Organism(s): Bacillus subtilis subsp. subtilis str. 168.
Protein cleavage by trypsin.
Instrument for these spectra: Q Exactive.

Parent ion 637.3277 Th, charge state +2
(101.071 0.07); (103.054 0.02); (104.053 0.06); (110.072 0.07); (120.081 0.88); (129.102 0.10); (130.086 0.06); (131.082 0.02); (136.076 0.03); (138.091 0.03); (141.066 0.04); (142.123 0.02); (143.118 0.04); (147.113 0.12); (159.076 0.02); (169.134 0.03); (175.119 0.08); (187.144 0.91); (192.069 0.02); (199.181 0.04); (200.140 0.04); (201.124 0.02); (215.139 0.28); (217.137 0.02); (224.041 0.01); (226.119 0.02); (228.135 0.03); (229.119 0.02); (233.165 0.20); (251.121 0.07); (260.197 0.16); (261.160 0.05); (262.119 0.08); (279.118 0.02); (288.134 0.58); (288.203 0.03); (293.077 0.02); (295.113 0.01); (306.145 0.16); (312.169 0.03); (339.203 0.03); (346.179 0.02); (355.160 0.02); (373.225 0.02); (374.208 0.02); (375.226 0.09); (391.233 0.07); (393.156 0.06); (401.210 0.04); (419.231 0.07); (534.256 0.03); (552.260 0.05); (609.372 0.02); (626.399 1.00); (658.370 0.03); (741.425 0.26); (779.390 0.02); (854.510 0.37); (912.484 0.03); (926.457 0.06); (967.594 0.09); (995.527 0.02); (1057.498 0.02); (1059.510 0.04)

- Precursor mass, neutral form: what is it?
  A neutral mass of 1272.641 Da follows from (m/z − 1.00728) × 2.

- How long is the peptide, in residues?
  It contains 10 residues.

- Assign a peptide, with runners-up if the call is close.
  TLM(+15.99)FNIYDLK
ID confidence: 98%

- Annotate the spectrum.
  {"104.05": "immonium M", "120.08": "immonium F", "129.10": "y1-18", "130.09": "y1-17", "136.08": "immonium Y", "147.11": "y1", "187.14": "a2", "215.14": "b2", "260.20": "y2", "374.21": "y6-18^2", "375.23": "y3", "912.48": "y7", "995.53": "y8-64", "1059.51": "y8"}

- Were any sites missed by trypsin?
  The peptide contains none.